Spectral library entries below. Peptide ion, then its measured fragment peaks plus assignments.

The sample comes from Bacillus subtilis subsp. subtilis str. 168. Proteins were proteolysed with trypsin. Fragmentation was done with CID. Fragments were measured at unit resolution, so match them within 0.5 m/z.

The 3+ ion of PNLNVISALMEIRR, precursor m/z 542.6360
<peaks>
175.1 = 2 = y1
212.2 = 9 = b2
325.2 = 5 = b3
377.2 = 4
405.1 = 2
414.3 = 2
422.2 = 7
423.3 = 2
439.3 = 2 = b4
444.6 = 4
445.4 = 2
483.4 = 2
484.4 = 3
488.3 = 11 = y8^2+
489.1 = 4
493.3 = 3
504.3 = 3
513.6 = 2
520.2 = 3
521.3 = 6
524.3 = 6
525.3 = 5
526.3 = 3
530.1 = 3
530.8 = 3
531.5 = 10
533.1 = 7
534.3 = 3
534.9 = 3
536.0 = 2
556.3 = 2
557.4 = 5
558.4 = 2
594.4 = 25 = y10^2+
595.0 = 5
612.1 = 4
617.6 = 3
630.2 = 2
642.6 = 2
644.8 = 5
647.9 = 2
651.5 = 77 = b6 or y11^2+
654.8 = 3
665.2 = 3
667.6 = 5
676.8 = 7
683.6 = 6
684.4 = 2
686.6 = 3
687.5 = 2
689.7 = 11
699.0 = 3
708.1 = 100 = y12^2+
712.8 = 8
713.6 = 4
721.9 = 3
726.6 = 3
747.7 = 5
748.6 = 3
756.5 = 8
765.1 = 75 = y13^2+
766.2 = 2
770.4 = 13
771.2 = 2
</peaks>
P(correct): 99%

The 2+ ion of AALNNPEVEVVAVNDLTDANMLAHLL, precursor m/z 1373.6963
<peaks>
724.6 = 7
792.5 = 10 = b8-NH3
793.6 = 7
811.7 = 13 = y7
838.6 = 6
866.6 = 8
882.5 = 6 = y8
921.5 = 7 = b9-NH3
938.6 = 7 = b9
997.6 = 10 = y9
1037.8 = 14 = b10
1098.7 = 11 = y10
1101.8 = 6
1119.8 = 5 = b11-NH3
1136.6 = 25 = b11
1137.8 = 12 = b11 13C
1196.7 = 7
1207.8 = 9 = b12
1211.9 = 8 = y11
1275.3 = 5
1291.0 = 7
1299.8 = 11
1300.8 = 6
1303.5 = 9
1306.7 = 24 = b13
1307.9 = 24
1308.9 = 17
1318.0 = 12
1318.9 = 5
1326.8 = 12 = y12
1327.8 = 12 = y12 13C
1348.3 = 7
1351.9 = 8
1356.7 = 8
1409.2 = 8
1424.0 = 9
1424.9 = 7
1440.9 = 98 = y13
1441.9 = 54 = y13 13C
1479.9 = 9
1539.9 = 35 = y14
1541.0 = 32 = y14 13C
1592.7 = 6
1594.0 = 10 = y15-NH3
1594.8 = 9 = y15-NH3 13C
1611.0 = 100 = y15
1612.0 = 56 = y15 13C
1648.8 = 8 = b16
1710.0 = 42 = y16
1711.0 = 31 = y16 13C
1733.0 = 8 = b17-NH3
1750.1 = 11 = b17
1751.2 = 7 = b17 13C
1792.1 = 7 = y17-NH3
1809.2 = 18 = y17
1810.3 = 12 = y17 13C
1865.0 = 20 = b18
1866.0 = 13 = b18 13C
1919.0 = 6 = b19-NH3
1921.1 = 6 = y18-NH3
1936.5 = 6
1937.2 = 5
1938.3 = 23 = y18
1939.2 = 29 = y18 13C
</peaks>
P(correct): 99%

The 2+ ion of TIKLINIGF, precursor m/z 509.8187
<peaks>
166.1 = 15 = y1
177.1 = 5
187.1 = 18 = a2
200.1 = 6
215.1 = 13 = b2
223.0 = 28 = y2
228.0 = 11
336.3 = 10 = y3
341.1 = 3
343.3 = 4 = b3
355.2 = 5
360.5 = 4
377.1 = 3
384.9 = 3
396.2 = 3
398.8 = 8 = b7^2+
413.4 = 19
418.6 = 7
426.5 = 4
427.3 = 28 = b8^2+
449.2 = 3
450.2 = 65 = y4
451.2 = 16 = y4 13C
454.3 = 3
456.3 = 13 = b4
457.4 = 3 = b4 13C
477.4 = 3
479.3 = 5
481.3 = 5
482.2 = 4
487.0 = 9
491.1 = 10
492.2 = 12
493.1 = 3
497.3 = 3
500.0 = 4
501.1 = 38 = parent-H2O^2+
563.4 = 15 = y5
569.4 = 100 = b5
570.5 = 13 = b5 13C
582.4 = 7
586.3 = 3
618.6 = 9
619.4 = 3
639.5 = 6
640.7 = 3
665.0 = 3
668.5 = 3
673.2 = 13
674.2 = 4
675.3 = 4
676.3 = 20 = y6
677.4 = 4 = y6 13C
682.6 = 3
683.5 = 33 = b6
684.6 = 4 = b6 13C
740.6 = 10
796.6 = 83 = b7
797.6 = 12 = b7 13C
804.5 = 80 = y7
805.6 = 19 = y7 13C
853.6 = 44 = b8
854.6 = 8 = b8 13C
887.7 = 3
</peaks>
P(correct): 99%

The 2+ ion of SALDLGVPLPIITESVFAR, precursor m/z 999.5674
<peaks>
387.3 = 1
426.3 = 1
441.2 = 1
507.5 = 1
525.2 = 3
539.3 = 6 = b6-H2O
540.4 = 1 = b6-H2O 13C
543.4 = 3
557.4 = 1
611.4 = 1
620.5 = 1
628.4 = 3 = a7
629.5 = 1
638.4 = 7 = b7-H2O
639.5 = 2 = b7-H2O 13C
656.4 = 22 = b7
657.4 = 5 = b7 13C
672.3 = 2
709.5 = 1
721.9 = 1
806.5 = 2
809.6 = 3 = y7
864.5 = 1
866.6 = 2 = b9
922.7 = 2
977.7 = 1
981.9 = 1
982.6 = 2
1132.8 = 8 = y10
1133.8 = 4 = y10 13C
1172.2 = 1
1245.9 = 1
1342.9 = 100 = y12
1343.9 = 50 = y12 13C
1344.8 = 2
1442.1 = 2 = y13
1443.0 = 2 = y13 13C
1499.1 = 5 = y14
1500.1 = 3 = y14 13C
</peaks>
P(correct): 99%

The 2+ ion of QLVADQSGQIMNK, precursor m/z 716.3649
<peaks>
242.2 = 2
244.2 = 1
261.1 = 4 = y2
323.3 = 1
324.3 = 5 = b3-NH3
341.3 = 4 = b3
392.2 = 12 = y3
394.4 = 2
395.4 = 3 = b4-NH3
412.2 = 2
444.3 = 1
505.3 = 7 = y4
509.4 = 8 = b5-H2O
510.3 = 4
527.3 = 2
528.1 = 1
537.5 = 2
546.3 = 1
587.4 = 2
596.0 = 5 = y11^2+
633.5 = 2
637.5 = 1
638.4 = 2
655.3 = 2
657.5 = 1
690.4 = 13 = y6
691.4 = 3 = y6 13C
698.7 = 13
699.4 = 5
707.5 = 100 = parent-H2O^2+
708.4 = 3
724.6 = 1
725.5 = 3 = b7-NH3
742.7 = 1
777.5 = 16 = y7
778.5 = 4 = y7 13C
887.3 = 1
888.5 = 5 = y8-NH3
892.6 = 1
905.5 = 14 = y8
906.6 = 3 = y8 13C
909.6 = 2
910.6 = 3 = b9-NH3
927.7 = 2
1003.6 = 2
1020.6 = 16 = y9
1021.6 = 3 = y9 13C
1022.7 = 4 = b10-H2O
1023.6 = 12 = b10-NH3
1024.7 = 4 = b10-NH3 13C
1040.6 = 4 = b10
1041.7 = 2 = b10 13C
1074.6 = 2 = y10-NH3
1091.6 = 19 = y10
1092.7 = 6 = y10 13C
1153.5 = 1
1154.6 = 4 = b11-NH3
1171.7 = 4 = b11
1172.7 = 2
1190.6 = 12 = y11
1191.7 = 4 = y11 13C
1267.8 = 1
1285.8 = 2
1286.7 = 3 = y12-NH3
</peaks>
P(correct): 99%